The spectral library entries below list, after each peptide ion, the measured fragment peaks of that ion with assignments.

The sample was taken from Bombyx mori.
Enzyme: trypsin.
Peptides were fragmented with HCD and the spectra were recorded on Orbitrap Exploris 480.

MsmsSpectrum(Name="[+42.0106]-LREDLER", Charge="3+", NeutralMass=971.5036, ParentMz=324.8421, ms2=[
    (128.107, 100, "a1"),
    (175.119, 82, "y1"),
    (173.129, 76),
    (304.162, 61, "y2"),
    (409.212, 39, "y6(2+)"),
    (556.273, 35, "b4"),
    (110.071, 30),
    (286.151, 28, "y2-H2O"),
    (129.102, 28),
    (301.130, 27),
    (417.246, 27, "y3"),
    (435.274, 26),
    (102.055, 26, "Imm-E"),
    (563.333, 24),
    (147.113, 23),
    (447.236, 22),
    (120.081, 22),
    (253.166, 22),
    (145.061, 21),
    (136.076, 20),
    (401.173, 20),
    (112.087, 19, "Imm-R-NH3"),
    (322.188, 18),
    (130.086, 17),
    (506.310, 17),
    (273.135, 15),
    (400.205, 15, "y6-H2O(2+)"),
    (310.177, 14),
    (158.093, 14, "y1-NH3"),
    (117.066, 12),
    (116.071, 10),
    (278.641, 10, "b4(2+)"),
    (115.087, 10),
    (269.125, 10),
    (224.122, 9),
    (643.304, 9, "y5-H2O"),
    (532.273, 8, "y4"),
    (215.140, 8),
    (157.109, 8, "y1-H2O"),
    (538.259, 8, "b4-H2O"),
    (287.137, 8, "y2-NH3"),
    (500.214, 7),
    (329.193, 7),
    (338.184, 7),
    (201.124, 7),
    (159.092, 7),
    (170.060, 6),
    (661.320, 6, "y5"),
    (406.186, 6),
    (226.119, 6),
    (484.290, 6),
    (251.150, 5),
    (216.097, 5),
    (227.103, 5),
    (256.141, 5),
    (430.281, 5),
    (514.263, 5, "y4-H2O"),
    (157.134, 5),
    (197.129, 5),
    (185.104, 4),
    (320.174, 4),
    (391.200, 4),
    (342.997, 4),
    (142.608, 4)
])
ID confidence: good

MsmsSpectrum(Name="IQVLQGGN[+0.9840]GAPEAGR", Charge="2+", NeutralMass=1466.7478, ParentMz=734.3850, ms2=[
    (242.150, 100, "b2"),
    (886.404, 67, "y10"),
    (521.309, 57),
    (341.219, 56, "b3"),
    (657.333, 49, "y7"),
    (351.203, 43),
    (1014.461, 36, "y11"),
    (1127.545, 35, "y12"),
    (717.394, 30),
    (1226.617, 25, "y13"),
    (214.119, 23),
    (271.141, 21),
    (997.437, 20, "y11-NH3"),
    (529.274, 20, "y5"),
    (464.287, 16),
    (620.384, 14),
    (175.120, 13, "y1"),
    (772.360, 13, "y8"),
    (225.124, 12, "b2-NH3"),
    (829.381, 12, "y9"),
    (228.134, 12, "QV internal"),
    (186.124, 11),
    (294.182, 11),
    (630.362, 10),
    (716.413, 9),
    (303.177, 9, "y3"),
    (185.165, 8, "VL-CO internal"),
    (560.322, 8),
    (441.246, 8),
    (588.316, 8),
    (571.291, 8),
    (424.220, 8),
    (486.272, 6),
    (699.391, 6),
    (947.490, 6),
    (213.160, 6, "VL internal"),
    (996.446, 6, "y11-H2O"),
    (347.209, 6),
    (543.295, 5),
    (1050.500, 5),
    (600.306, 5, "y6"),
    (413.255, 5),
    (284.125, 4),
    (200.139, 4, "QV-CO internal"),
    (454.305, 4, "b4"),
    (754.350, 4, "y8-H2O"),
    (232.141, 4, "y2"),
    (384.226, 4),
    (316.166, 4),
    (498.730, 4, "y11-H2O(2+)"),
    (356.233, 4),
    (1092.513, 3),
    (214.156, 3, "a2"),
    (512.250, 3, "y5-NH3"),
    (430.269, 3),
    (553.283, 3),
    (373.186, 3),
    (963.479, 3),
    (302.135, 3),
    (324.193, 3, "b3-NH3"),
    (713.374, 3),
    (1112.528, 3),
    (426.311, 3, "a4"),
    (208.098, 3)
])
ID confidence: firm